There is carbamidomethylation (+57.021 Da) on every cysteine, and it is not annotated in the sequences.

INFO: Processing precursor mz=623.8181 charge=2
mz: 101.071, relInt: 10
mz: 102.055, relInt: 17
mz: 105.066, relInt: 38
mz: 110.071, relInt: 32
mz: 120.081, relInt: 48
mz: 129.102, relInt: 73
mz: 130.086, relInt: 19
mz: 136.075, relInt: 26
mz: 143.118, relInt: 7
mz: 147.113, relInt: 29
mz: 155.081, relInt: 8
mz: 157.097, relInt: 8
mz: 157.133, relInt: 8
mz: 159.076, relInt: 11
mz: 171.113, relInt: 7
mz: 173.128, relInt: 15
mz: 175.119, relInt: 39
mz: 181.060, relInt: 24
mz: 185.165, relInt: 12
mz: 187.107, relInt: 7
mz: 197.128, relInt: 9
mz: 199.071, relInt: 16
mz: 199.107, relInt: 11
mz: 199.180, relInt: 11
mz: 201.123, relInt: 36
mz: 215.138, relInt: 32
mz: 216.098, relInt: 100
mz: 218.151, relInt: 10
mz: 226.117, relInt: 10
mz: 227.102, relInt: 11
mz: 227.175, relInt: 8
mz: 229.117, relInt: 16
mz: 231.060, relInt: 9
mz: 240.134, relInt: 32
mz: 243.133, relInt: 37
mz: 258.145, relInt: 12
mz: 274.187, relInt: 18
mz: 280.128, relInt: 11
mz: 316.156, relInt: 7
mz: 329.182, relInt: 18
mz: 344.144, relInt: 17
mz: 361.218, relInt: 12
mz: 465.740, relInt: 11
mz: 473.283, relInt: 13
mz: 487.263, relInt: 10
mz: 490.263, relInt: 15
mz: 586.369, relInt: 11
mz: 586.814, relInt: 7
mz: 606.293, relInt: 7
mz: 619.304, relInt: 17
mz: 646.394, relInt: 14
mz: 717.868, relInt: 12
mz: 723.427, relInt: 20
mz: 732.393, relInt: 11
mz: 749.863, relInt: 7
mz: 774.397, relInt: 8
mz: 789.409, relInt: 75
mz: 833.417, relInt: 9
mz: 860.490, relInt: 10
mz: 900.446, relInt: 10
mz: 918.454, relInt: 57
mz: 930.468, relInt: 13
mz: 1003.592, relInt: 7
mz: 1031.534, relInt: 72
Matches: {"SQLEGLEESVR": "high"}
Mods: none
Precursor mass error: +1.2 ppm
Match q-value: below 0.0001
Organism: Homo sapiens
Residues the ladder does not order: S1-Q2
Annotation: 175.12: y1, 274.19: y2, 361.22: y3, 490.26: y4, 619.30: y5, 732.39: y6, 789.41: y7, 918.45: y8, 1031.53: y9, 216.10: b2, 329.18: b3, 900.45: y8-H2O, 199.07: b2-NH3, 101.07: immonium Q, 102.06: immonium E

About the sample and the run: The sample originates from Homo sapiens. Experimental condition: strain: VCaP; material: prostate cancer cell line. Cleaved with trypsin. Spectra were acquired by HCD fragmentation; the instrument was Q Exactive Plus.